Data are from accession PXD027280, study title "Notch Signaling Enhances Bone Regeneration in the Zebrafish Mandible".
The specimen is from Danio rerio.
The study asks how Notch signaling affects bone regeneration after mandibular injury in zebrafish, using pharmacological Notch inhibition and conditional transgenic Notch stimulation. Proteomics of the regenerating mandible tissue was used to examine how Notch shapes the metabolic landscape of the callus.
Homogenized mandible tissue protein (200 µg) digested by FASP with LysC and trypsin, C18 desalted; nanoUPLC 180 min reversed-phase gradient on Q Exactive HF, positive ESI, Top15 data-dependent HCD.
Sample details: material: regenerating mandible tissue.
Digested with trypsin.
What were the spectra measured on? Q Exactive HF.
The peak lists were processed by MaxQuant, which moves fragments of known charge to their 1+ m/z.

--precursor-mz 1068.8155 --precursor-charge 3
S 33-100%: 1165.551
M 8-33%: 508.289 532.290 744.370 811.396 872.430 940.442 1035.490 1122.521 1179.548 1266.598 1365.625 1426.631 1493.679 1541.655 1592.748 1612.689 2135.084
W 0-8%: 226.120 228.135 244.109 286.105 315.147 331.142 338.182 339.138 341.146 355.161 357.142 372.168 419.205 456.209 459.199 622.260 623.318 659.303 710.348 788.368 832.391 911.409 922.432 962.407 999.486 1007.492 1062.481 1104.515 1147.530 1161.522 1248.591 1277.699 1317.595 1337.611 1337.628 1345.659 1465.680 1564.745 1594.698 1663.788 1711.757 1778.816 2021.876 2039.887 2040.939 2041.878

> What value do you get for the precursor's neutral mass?
3203.425 Da, where the mass equals 3 times (m/z − 1.00728).

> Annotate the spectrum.
338.182 y2 +YR, 508.289 y4 +GL, 623.318 y5 +D, 710.348 y6 +S, 811.396 y7 +T, 940.442 y8 +E, 1165.551 y10 +PQ, 1266.598 y11 +T, 1426.631 y12 +C(cam), 1541.655 y13 +D, 1612.689 y14 +A, 1711.757 y15 +V, 419.205 b3 +RFD, 532.290 b4 +L, 744.370 b6 +PD, 872.430 b7 +Q, 1035.490 b8 +Y, 1122.521 b9 +S, 1179.548 b10 +G, 1365.625 b11 +W, 1493.679 b12 +Q, 1592.748 b13 +V, 1663.788 b14 +A, 832.391 b14++, 1778.816 b15 +D, 2039.887 b17 +C(cam)T, 922.432 y8-H2O, 1147.530 y10-H2O, 1248.591 y11-H2O, 911.409 y16-H2O++, 1104.515 b9-H2O, 788.368 b13-NH3++, 2021.876 b17-H2O, 1007.492 a8, 1337.628 a11, 1465.680 a12, 226.120 internal PQ, 228.135 internal QV, 244.109 internal GW, 315.147 internal WQ, 331.142 internal SGW, 341.146 internal PDQ, 355.161 internal PQE, 372.168 internal GWQ, 456.209 internal TPQE, 459.199 internal SGWQ

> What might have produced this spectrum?
RFDLPDQYSGWQVADC(cam)TPQETSDGLYR
Est. probability: 0.99